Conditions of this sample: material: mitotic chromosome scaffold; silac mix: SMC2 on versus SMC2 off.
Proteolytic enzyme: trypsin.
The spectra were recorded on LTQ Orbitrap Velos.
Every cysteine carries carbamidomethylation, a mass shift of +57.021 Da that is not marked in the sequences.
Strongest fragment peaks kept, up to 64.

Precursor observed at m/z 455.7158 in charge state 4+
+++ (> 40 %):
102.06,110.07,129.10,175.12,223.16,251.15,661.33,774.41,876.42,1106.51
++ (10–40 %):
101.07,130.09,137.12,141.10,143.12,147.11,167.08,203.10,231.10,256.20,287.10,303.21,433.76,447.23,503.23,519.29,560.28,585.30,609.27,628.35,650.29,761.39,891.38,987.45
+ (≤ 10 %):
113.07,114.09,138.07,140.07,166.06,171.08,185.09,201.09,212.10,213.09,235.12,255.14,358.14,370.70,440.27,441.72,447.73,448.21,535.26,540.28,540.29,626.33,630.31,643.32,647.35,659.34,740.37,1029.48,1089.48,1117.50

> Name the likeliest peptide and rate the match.
VKDGNAETEDNQSEKR
Estimated confidence: very high, 99%
Competing matches: none

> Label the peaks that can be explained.
y1 175.12, y2 303.21, y4 519.29, y5 647.35, y6 761.39, y7 876.42, y8²⁺ 503.23, y9 1106.51, b6 585.30, y8-H2O 987.45, y9-NH3 1089.48, y10-H2O²⁺ 609.27, int. DGN 287.10, int. DNQ 358.14, imm(Q) 101.07, imm(E) 102.06